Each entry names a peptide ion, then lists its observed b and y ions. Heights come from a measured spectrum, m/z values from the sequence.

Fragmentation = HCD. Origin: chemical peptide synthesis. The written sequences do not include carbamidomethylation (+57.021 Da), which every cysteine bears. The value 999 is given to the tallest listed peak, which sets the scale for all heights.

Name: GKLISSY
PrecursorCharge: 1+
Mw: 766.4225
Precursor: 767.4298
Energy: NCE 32
data:
  182.08: 130  # y1
  186.12: 919  # b2
  269.11: 250  # y2
  299.21: 999  # b3
  356.15: 160  # y3
  412.29: 729  # b4
  469.23: 50  # y4
  499.32: 180  # b5
  582.31: 40  # y5
  586.36: 130  # b6
  710.41: 30  # y6

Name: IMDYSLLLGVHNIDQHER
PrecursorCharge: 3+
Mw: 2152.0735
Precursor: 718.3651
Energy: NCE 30
data:
  175.12: 80  # y1
  245.13: 170  # b2
  304.16: 30  # y2
  360.16: 190  # b3
  441.22: 40  # y3
  524.75: 100  # y8++
  569.28: 170  # y4
  574.28: 30  # y9++
  602.79: 180  # y10++
  610.25: 10  # b5
  659.34: 210  # y11++
  684.31: 60  # y5
  715.88: 220  # y12++
  723.34: 30  # b6
  772.42: 180  # y13++
  797.39: 50  # y6
  815.94: 340  # y14++
  836.42: 20  # b7
  897.47: 290  # y15++
  911.43: 120  # y7
  954.98: 999  # y16++
  1020.50: 430  # y17++
  1048.49: 240  # y8
  1147.56: 40  # y9
  1204.58: 250  # y10
  1317.67: 90  # y11
  1430.75: 10  # y12

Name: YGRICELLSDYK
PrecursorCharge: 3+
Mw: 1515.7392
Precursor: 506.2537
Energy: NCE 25
data:
  147.11: 80  # y1
  256.62: 10  # y4++
  310.18: 649  # y2
  313.16: 110  # y5++
  325.66: 90  # b5++
  369.71: 40  # y6++
  377.19: 40  # b3
  390.18: 390  # b6++
  425.20: 70  # y3
  446.72: 460  # b7++
  490.28: 60  # b4
  503.26: 120  # b8++
  512.24: 829  # y4
  514.24: 30  # y8++
  546.78: 20  # b9++
  604.29: 80  # b10++
  625.32: 999  # y5
  648.83: 40  # y10++
  650.31: 80  # b5
  677.35: 549  # y11++
  738.40: 270  # y6
  779.35: 539  # b6
  867.45: 90  # y7
  892.43: 400  # b7
  1005.52: 20  # b8
  1207.58: 10  # b10

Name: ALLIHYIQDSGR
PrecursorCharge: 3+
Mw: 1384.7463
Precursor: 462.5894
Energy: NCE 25
data:
  175.12: 10  # y1
  185.13: 260  # b2
  232.14: 20  # y2
  298.21: 30  # b3
  319.17: 150  # y3
  434.20: 170  # y4
  488.24: 799  # y8++
  544.78: 270  # y9++
  548.36: 20  # b5
  562.26: 200  # y5
  601.32: 999  # y10++
  657.86: 140  # y11++
  675.34: 170  # y6
  711.42: 50  # b6
  824.50: 30  # b7
  838.41: 300  # y7
  975.46: 90  # y8